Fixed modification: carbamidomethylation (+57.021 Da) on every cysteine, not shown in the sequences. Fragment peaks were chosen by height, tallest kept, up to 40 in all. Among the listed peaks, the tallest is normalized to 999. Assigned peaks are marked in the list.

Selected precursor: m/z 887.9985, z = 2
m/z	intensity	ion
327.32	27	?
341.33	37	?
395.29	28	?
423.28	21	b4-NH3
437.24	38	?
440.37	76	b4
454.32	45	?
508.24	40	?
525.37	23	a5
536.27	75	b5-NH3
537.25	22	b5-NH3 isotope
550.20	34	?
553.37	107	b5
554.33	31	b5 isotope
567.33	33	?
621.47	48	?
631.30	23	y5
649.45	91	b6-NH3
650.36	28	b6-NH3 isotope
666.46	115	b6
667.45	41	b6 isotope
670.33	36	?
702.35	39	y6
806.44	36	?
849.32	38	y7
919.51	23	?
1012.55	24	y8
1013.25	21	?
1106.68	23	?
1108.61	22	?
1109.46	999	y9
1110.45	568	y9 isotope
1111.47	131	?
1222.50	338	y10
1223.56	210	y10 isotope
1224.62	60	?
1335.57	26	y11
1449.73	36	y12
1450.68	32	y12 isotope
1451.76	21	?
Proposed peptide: ILVNILPYFAYEGTR(+6)
Confidence in the match: 99%
Competing matches: none found
Chemical formula: C79[13C]6H129N19O22
Mass error: +3.6 ppm
Bond coverage: 8 of 14
Source protein: Serine-protein kinase ATM (ATM, Q13315)
Taxon: Homo sapiens

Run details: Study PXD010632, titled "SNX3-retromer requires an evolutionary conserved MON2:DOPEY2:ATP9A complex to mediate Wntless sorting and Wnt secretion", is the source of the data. The sample material stems from Homo sapiens. Experimental condition: strain: RPE-1; material: cell lysate; extract: GFP nanotrap immunoprecipitation; silac channels: GFP (light), GFP-SNX3 (medium), GFP-SNX12 (heavy). The sample was digested using trypsin. Acquisition details: instrument LTQ Orbitrap Velos, fragmentation CID. The fragment scans are low resolution (about ±0.5 m/z).